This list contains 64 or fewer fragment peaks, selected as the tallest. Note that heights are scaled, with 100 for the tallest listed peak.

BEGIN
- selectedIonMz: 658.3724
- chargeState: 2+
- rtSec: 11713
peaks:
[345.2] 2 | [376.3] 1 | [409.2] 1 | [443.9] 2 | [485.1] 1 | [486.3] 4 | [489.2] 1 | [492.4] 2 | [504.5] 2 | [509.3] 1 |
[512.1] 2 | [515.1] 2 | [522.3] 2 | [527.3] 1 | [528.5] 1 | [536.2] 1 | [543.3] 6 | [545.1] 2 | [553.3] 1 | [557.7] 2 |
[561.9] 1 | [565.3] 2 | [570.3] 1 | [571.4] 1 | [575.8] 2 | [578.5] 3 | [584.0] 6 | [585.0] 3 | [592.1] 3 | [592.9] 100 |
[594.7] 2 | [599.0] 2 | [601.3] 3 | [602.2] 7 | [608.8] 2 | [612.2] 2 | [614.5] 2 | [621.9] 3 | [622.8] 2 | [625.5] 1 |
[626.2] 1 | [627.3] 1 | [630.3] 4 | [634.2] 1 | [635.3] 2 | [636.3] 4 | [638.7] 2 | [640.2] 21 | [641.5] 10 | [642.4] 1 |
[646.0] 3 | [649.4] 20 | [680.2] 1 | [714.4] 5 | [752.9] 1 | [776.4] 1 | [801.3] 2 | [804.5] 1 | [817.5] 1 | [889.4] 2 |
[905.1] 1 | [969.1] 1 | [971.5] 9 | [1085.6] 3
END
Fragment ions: 602.2 -> y(6); 601.3 -> b(4); 714.4 -> b(5); 1085.6 -> b(9); 971.5 -> y(10) or b(8); 649.4 -> p-H2O++
Leading candidate: [+229.1629]-DAGQISGLNVL
Match probability: 98%
Modifications: a TMT 6/10/11-plex tag on the N-terminus
Molecular formula: C54[13C]4H99N14[15N]O19
Calculated mass: 1314.7346 Da
Mass error: -3.3 ppm
Share of listed intensity explained: 16%
Backbone bonds with an ion: 3 of 10
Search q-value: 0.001
From protein: Stress-70 protein, mitochondrial (Hspa9, P48721)
Protein positions: 207-217
Species: Rattus norvegicus
Precursor neutral mass: 1314.730 Da

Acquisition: The sample was obtained from Rattus norvegicus. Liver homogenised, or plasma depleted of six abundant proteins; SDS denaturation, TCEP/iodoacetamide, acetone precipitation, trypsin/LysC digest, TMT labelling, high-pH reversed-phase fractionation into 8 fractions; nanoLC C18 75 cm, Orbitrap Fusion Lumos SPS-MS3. Recorded for this sample: strain: Han Wistar (RjHan:WI); time: 12 weeks on diet; diet: CDAA and CSAA animals mixed in one TMT plex. Cleaved with trypsin. Spectra were acquired by CID fragmentation; the instrument was Orbitrap Fusion Lumos. Fragment m/z values are accurate only to about 0.5.